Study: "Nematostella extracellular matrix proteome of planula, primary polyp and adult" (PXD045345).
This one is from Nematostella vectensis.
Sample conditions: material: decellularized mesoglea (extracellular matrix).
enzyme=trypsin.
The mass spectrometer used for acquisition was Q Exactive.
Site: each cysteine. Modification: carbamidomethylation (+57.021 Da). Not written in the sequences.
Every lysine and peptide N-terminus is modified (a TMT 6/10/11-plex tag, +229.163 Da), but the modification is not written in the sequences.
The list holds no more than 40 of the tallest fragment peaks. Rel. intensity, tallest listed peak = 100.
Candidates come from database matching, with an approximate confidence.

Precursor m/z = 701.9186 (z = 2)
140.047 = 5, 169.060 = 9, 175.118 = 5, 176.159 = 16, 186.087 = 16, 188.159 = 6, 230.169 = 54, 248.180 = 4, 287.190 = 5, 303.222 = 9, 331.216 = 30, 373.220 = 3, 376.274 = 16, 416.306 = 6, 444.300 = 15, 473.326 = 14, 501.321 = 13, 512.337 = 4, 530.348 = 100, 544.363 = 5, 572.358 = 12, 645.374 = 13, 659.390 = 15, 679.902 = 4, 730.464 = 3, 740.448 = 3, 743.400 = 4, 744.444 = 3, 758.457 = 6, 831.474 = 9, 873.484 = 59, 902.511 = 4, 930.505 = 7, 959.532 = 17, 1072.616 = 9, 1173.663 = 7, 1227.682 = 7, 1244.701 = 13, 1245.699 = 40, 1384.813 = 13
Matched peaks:
* 376.27 = y1
* 473.33 = y2
* 530.35 = y3
* 645.37 = y4
* 744.44 = y5
* 831.47 = y6
* 902.51 = y7
* 959.53 = y8
* 1072.62 = y9
* 331.22 = b1
* 444.30 = b2
* 501.32 = b3
* 572.36 = b4
* 659.39 = b5
* 758.46 = b6
* 873.48 = b7
* 930.51 = b8
* 512.34 = y3-H2O
* 740.45 = b6-H2O
* 303.22 = a1
* 416.31 = a2
* 544.36 = a4
* 730.46 = a6
* 230.17 = intact tag
Peptide matches:
1. TIGASVDGPK (prob. 0.99)
Chemical formula: C56[13C]8H109N13[15N]2O19
Cleavages seen: 9 of 9
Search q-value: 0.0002
Protein: Uncharacterized protein (NEMVEDRAFT_v1g241700, A7RZ48)
Taxon: Nematostella vectensis
Neutral mass: 1401.823 Da
Order taken from the database: none